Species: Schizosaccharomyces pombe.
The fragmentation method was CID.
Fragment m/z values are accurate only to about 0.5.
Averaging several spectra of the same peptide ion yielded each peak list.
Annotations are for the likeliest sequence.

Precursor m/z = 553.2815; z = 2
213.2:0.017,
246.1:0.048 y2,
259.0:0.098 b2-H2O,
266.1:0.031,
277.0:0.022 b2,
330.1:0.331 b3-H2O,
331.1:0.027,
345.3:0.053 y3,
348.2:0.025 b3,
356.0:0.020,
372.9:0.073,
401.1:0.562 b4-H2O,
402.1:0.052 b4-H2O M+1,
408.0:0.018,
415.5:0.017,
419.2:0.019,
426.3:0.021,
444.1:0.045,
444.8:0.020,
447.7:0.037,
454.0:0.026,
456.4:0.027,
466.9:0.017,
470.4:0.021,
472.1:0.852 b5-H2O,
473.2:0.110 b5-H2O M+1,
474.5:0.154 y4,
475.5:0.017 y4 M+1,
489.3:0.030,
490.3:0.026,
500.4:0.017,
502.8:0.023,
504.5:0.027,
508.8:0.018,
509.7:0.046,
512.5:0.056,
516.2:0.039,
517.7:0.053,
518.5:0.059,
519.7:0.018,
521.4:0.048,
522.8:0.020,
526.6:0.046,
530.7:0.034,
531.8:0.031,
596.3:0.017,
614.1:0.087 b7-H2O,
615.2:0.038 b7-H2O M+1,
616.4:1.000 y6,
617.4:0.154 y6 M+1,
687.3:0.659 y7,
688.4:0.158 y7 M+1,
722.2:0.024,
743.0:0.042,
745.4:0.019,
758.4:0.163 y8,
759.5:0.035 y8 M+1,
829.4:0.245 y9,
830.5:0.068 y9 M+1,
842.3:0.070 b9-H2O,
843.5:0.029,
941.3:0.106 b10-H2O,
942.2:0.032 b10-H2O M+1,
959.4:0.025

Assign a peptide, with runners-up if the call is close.
EM(+15.99)AAAAAEVVK (0.99)

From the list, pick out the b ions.
b2 and b3.

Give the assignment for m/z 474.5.
m/z 474.5 corresponds to y4, i.e. the last 4 residues (EVVK), charge 1+.

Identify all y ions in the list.
y2, y3, y4, y6, y7, y8 and y9.

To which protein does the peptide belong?
Valine--tRNA ligase (vas2, O75005), residues 478 to 488.